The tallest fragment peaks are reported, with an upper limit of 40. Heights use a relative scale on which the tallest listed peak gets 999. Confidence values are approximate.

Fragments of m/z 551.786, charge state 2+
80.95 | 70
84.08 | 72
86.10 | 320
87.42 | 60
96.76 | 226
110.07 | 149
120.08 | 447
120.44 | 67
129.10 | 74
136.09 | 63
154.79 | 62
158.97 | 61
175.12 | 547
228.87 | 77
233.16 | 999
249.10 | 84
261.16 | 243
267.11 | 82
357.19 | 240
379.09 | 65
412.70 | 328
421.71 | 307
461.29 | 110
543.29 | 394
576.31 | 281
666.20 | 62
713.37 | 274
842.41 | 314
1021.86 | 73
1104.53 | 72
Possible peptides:
1. FIEHDASKR [0.99]
Modified residues: none
Calculated mass: 1101.5567 Da
Bonds covered: 5 of 8
Protein match: Calpain-3 (TRIADDRAFT_63582, B3RJS5)
Measured neutral mass: 1101.557 Da
Fragment ions:
y1: 175.12
y4: 461.29
y5: 576.31
y6: 713.37
y6++: 357.19
y7: 842.41
y7++: 421.71
b2: 261.16
y7-H2O++: 412.70
a2: 233.16
int(EH-H2O): 249.10
int(EH): 267.11
Imm-K-NH3: 84.08
Imm-L/I: 86.10
Imm-H: 110.07
Imm-F: 120.08

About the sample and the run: Organism(s): Trichoplax sp. H2. Sample details: material: whole animals. Digestion enzyme: trypsin. Instrument and fragmentation method: Q Exactive, HCD.